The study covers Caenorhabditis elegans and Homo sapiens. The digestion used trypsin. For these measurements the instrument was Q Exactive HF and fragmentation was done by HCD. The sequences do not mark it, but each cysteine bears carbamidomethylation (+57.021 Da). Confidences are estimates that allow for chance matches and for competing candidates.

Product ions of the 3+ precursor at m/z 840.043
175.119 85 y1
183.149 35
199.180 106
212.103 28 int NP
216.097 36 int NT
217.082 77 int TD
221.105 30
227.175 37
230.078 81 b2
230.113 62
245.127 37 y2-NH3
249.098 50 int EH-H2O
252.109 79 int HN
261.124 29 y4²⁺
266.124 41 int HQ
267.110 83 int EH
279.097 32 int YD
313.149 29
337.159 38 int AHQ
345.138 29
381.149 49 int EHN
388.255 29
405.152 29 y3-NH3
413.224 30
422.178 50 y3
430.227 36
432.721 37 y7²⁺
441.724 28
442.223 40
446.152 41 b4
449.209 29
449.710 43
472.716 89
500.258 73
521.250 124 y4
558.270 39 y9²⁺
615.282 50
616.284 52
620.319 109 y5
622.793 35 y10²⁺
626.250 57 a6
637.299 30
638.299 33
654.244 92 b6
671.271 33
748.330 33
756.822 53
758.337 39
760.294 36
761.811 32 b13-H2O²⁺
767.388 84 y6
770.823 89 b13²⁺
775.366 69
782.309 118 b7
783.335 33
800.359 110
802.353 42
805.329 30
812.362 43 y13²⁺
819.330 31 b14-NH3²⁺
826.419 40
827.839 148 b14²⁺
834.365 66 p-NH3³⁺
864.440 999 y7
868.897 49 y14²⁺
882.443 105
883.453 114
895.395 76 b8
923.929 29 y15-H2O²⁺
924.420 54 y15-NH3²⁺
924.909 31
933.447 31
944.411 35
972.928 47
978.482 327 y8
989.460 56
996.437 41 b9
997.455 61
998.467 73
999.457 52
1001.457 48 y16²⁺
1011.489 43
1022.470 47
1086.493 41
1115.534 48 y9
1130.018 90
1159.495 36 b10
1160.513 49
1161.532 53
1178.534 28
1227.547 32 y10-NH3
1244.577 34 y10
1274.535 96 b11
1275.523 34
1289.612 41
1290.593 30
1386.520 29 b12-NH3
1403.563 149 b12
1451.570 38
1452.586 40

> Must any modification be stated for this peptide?
No modification to report.

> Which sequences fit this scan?
DNTDAHQLTYDEHNPFVVCSR, 0.99
Likely co-fragmented peptide: SPSHLDYPISEQYDGPLDSTHR/3 at m/z 838.73, with y3 (413.224); y4 (500.258); y5 (615.282); b7 (800.359); y8 (882.443)